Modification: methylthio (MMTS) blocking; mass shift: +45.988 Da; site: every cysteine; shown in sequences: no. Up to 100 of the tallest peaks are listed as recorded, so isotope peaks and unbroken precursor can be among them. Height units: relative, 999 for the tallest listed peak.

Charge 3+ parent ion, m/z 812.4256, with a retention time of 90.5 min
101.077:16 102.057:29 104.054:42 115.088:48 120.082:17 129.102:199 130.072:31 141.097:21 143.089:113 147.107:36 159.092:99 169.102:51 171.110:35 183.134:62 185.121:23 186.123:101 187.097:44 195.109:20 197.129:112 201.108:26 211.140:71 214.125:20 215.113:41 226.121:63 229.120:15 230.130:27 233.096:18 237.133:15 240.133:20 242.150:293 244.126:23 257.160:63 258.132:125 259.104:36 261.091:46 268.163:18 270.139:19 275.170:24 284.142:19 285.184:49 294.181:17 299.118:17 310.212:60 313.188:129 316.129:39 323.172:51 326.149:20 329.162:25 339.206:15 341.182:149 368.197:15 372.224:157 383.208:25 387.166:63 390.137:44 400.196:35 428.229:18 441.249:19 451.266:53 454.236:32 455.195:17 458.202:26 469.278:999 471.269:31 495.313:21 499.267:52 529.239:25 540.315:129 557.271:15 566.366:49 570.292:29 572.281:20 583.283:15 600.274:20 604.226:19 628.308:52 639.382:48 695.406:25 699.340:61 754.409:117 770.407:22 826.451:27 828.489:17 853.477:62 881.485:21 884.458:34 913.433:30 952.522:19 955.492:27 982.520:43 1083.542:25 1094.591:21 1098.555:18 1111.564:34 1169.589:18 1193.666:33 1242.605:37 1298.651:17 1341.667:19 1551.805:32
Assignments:
469.278: y4
242.150: b3
129.102: y1-H2O
372.224: y3
313.188: b4
540.315: y5
754.409: y7
186.123: int(GK)
159.092: imm(W)
257.160: y2-H2O
226.121: int(PQ)
387.166: int(AWE)
853.477: y8
699.340: b7
310.212: int(PLV)
451.266: y4-H2O
499.267: b5
628.308: b6
323.172: int(PPQ)
639.382: y6
115.088: a2
261.091: int(ME)
982.520: y9
104.054: imm(M)
316.129: int(WE)
1242.605: y11
1111.564: y10
884.458: b9
1193.666: b12
1551.805: y14
471.269: a5
570.292: int(PLVME)
458.202: int(AWEA)
275.170: y2
1094.591: b11
1341.667: y12
441.249: int(PLVM)
233.096: int(ME-CO)
268.163: int(VAP)
428.229: int(AVAW)
229.120: int(EV)
Peptide: AAVAWEAGKPLVMEEVDVAPPQK
Chance of being right: 99%
Mods: none
Elemental formula: C110H175N27O33S
Precursor mass error: -0.7 ppm
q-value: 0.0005
Observed mass: 2434.255 Da

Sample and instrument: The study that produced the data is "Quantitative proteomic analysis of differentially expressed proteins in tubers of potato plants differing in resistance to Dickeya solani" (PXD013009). Organism(s): Solanum tuberosum. The sample: material: tuber tissue. Digested with trypsin. The mass spectrometer used for acquisition was Q Exactive.